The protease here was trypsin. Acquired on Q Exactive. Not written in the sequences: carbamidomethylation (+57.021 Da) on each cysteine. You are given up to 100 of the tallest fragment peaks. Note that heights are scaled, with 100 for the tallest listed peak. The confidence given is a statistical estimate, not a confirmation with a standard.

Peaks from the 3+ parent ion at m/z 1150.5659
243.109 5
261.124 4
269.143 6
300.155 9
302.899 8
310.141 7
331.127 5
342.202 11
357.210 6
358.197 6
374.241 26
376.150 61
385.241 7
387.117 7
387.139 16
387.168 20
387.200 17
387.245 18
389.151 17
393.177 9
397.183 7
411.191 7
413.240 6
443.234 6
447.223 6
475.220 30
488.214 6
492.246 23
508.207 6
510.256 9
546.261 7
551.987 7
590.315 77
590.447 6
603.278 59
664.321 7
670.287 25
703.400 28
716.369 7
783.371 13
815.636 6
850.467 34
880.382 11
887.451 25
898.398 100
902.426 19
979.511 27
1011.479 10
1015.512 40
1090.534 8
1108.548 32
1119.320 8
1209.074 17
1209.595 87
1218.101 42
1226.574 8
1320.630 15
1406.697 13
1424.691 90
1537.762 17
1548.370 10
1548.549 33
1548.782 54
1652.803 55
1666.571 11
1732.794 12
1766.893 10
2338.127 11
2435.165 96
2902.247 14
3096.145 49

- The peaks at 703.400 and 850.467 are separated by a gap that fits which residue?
  A residue mass of 147.068, that of phenylalanine (F), matches the observed gap of 147.067.

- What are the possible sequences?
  {"IIDAPYDVQPPDTVCLDLSQTEEFLSENLK": "99%"}

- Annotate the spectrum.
  374.241: y3, 590.315: y5, 703.400: y6, 850.467: y7, 979.511: y8, 1108.548: y9, 1424.691: y12, 1652.803: y14, 2338.127: y20, 2435.165: y21, 342.202: b3, 413.240: b4, 887.451: b8, 1015.512: b9, 357.210: y3-NH3, 1090.534: y9-H2O, 546.261: y9-NH3++, 1320.630: y11-NH3, 1209.074: y21-H2O++, 261.124: int(PY), 300.155: int(IDA), 310.141: int(PPD), 331.127: int(SEN), 376.150: int(PYD), 389.151: int(CLD), 411.191: int(PPDT), 475.220: int(PYDV), 488.214: int(VCLD), 510.256: int(PPDTV), 603.278: int(PYDVQ), 670.287: int(PPDTVC)